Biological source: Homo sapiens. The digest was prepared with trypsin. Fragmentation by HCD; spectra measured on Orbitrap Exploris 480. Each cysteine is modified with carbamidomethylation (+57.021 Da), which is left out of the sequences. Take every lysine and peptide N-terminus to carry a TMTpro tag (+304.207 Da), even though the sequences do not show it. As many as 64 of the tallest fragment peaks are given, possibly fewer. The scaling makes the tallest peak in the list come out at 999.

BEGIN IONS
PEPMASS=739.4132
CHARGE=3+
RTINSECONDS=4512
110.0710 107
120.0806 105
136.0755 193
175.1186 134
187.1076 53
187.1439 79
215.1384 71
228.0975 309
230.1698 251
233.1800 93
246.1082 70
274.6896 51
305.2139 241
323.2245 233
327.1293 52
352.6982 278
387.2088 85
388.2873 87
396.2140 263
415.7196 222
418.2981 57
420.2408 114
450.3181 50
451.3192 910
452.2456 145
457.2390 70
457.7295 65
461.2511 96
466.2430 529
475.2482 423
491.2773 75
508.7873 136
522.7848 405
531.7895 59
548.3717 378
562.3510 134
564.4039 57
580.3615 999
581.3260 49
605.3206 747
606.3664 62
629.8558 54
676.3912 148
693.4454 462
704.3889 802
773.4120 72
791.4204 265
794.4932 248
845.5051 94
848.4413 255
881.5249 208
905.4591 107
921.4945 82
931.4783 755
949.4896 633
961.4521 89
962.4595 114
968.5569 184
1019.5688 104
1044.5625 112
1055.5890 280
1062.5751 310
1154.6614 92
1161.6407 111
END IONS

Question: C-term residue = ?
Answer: Lysine, K.

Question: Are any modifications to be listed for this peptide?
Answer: The answer is no.

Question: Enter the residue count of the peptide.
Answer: Number of residues: 16.

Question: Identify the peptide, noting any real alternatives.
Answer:
1. DANVSGTLVSSSTLEK (confident, 99%)

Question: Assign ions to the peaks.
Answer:
187.1076,int(VS)
187.1439,int(TL-CO)
215.1384,int(TL)
228.0975,int(SGT-H2O)
246.1082,int(SGT)
305.2139,whole tag
420.2408,b1
451.3192,y1
491.2773,b2
562.3510,y2-H2O
580.3615,y2
605.3206,b3
676.3912,y10-NH3^2
693.4454,y3
704.3889,b4
773.4120,b5-H2O
791.4204,b5
794.4932,y4
848.4413,b6
881.5249,y5
921.4945,a7
931.4783,b7-H2O
949.4896,b7
968.5569,y6
1044.5625,b8-H2O
1055.5890,y7
1062.5751,b8
1154.6614,y8
1161.6407,b9

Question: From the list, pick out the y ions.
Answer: y1, y2, y3, y4, y5, y6, y7 and y8.

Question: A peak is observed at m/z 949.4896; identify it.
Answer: The ion at m/z 949.4896 is b7, corresponding to the first 7 residues (DANVSGT), charge 1+.